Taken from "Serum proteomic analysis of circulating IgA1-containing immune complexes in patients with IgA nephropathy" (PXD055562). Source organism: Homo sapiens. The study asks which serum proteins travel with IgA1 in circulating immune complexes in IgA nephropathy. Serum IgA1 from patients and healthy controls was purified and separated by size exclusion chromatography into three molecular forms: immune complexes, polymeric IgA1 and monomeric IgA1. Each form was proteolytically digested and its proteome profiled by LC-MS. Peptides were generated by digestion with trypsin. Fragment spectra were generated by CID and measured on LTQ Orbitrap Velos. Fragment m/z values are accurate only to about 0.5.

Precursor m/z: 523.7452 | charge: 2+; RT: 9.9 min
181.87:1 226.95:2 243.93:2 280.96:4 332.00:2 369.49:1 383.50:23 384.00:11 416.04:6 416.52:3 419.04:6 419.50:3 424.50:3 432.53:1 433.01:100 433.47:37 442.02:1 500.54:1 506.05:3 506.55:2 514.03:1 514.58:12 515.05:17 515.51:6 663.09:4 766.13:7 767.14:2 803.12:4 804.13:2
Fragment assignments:
* 181.87 = y1
* 280.96 = y2
* 384.00 = y3
* 803.12 = y7
* 243.93 = b2
* 663.09 = b6
* 332.00 = b6 2+
* 766.13 = b7
* 383.50 = b7 2+
* 433.01 = b8 2+
* 226.95 = b2-NH3
* 514.58 = parent-H2O 2+
* 767.14 = b7 iso1
* 804.13 = y7 iso1
Matches:
1) SRPANHCVY [95%]
Formula: C44H67N15O13S; Theoretical neutral mass: 1045.4763 Da; Precursor mass error: -0.5 ppm; Intensity explained: 66%; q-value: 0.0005; Protein match: C4b-binding protein alpha chain (C4BPA, P04003); Precursor neutral mass: 1045.476 Da; Cleavage: one end was not made by the enzyme